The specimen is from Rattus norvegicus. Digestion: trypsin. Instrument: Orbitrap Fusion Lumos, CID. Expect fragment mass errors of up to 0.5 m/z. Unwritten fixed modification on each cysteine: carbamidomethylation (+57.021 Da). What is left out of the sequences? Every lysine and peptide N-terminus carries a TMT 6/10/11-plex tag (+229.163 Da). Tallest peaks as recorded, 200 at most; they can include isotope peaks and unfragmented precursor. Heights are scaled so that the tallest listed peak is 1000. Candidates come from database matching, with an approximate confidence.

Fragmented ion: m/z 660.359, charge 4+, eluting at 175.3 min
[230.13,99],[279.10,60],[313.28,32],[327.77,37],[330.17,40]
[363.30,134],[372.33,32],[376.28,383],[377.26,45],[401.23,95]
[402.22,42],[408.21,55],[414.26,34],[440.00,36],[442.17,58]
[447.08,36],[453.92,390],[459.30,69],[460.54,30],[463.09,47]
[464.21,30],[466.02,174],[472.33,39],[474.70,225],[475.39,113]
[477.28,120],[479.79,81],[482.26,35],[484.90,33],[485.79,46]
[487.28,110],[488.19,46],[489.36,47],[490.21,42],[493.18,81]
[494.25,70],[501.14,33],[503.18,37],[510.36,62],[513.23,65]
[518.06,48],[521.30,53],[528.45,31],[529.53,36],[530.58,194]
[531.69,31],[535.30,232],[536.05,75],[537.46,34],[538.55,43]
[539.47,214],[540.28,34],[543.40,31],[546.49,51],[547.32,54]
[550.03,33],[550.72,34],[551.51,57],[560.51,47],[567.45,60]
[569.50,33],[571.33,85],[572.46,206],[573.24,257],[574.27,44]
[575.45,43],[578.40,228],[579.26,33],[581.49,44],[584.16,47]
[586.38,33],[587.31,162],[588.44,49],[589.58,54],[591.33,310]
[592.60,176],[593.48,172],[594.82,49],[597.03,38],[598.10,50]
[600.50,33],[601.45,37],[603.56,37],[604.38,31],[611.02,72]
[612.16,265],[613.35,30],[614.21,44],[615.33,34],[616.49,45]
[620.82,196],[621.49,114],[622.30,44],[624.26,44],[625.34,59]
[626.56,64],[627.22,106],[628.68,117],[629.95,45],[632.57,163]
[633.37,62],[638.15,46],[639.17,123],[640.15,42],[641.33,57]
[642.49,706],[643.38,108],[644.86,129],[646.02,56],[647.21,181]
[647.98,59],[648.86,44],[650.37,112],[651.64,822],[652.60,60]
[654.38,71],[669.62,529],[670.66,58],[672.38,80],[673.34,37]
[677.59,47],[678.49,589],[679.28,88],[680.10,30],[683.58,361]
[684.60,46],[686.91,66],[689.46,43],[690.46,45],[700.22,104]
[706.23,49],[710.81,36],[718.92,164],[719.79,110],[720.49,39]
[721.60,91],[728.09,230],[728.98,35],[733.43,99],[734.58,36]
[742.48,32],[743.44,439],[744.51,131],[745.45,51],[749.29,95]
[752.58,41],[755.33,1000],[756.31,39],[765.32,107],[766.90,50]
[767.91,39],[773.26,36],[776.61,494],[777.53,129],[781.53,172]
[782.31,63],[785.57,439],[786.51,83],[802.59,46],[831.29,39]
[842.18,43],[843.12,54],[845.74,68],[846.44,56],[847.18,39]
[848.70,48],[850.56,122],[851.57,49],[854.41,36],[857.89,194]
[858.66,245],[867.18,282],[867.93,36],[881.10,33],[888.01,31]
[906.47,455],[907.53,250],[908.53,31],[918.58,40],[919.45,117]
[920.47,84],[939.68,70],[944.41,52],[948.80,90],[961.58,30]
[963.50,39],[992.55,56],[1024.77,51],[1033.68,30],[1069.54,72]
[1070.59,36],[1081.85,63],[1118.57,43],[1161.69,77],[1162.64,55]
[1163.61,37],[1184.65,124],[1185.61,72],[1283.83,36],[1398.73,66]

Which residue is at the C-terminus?
K, lysine.

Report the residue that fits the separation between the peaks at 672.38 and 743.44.
The peaks are 71.06 apart, matching alanine (A) with residue mass 71.04.

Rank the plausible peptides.
1. DLLTAYYDVDYEKNTK (0.99)

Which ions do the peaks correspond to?
b(9) 2+ 642.49 | y(7) 2+ 678.49 | y(9)-H2O 2+ 776.61 | b(6) 906.47 | y(9) 2+ 785.57 | b(5) 743.44 | b(6) 2+ 453.92 | y(1) 376.28 | y(3) 591.33 | y(10) 2+ 867.18 | y(3)-H2O 573.24 | b(6) M+1 907.53 | y(8) 2+ or y(14) 3+ 728.09 | y(10) 3+ 578.40 | y(5) 2+ 539.47 | y(6) 2+ 620.82 | b(11) 2+ 781.53 | b(5) M+1 744.51 | b(8) 1184.65 | y(2) 477.28 | b(10) 2+ 700.22 | y(4) or y(11) 2+ 948.80 | b(3) 571.33 | b(4) 672.38 | b(7) 1069.54 | b(8) M+1 1185.61 | b(10) 1398.73 | y(1) M+1 377.26 | y(3)-H2O M+1 574.27 | b(4) M+1 673.34 | b(7) M+1 1070.59

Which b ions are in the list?
b3, b4, b5, b6, b7, b8, b9, b10 and b11.

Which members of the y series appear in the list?
y1, y2, y3, y5, y6, y7, y9 and y10.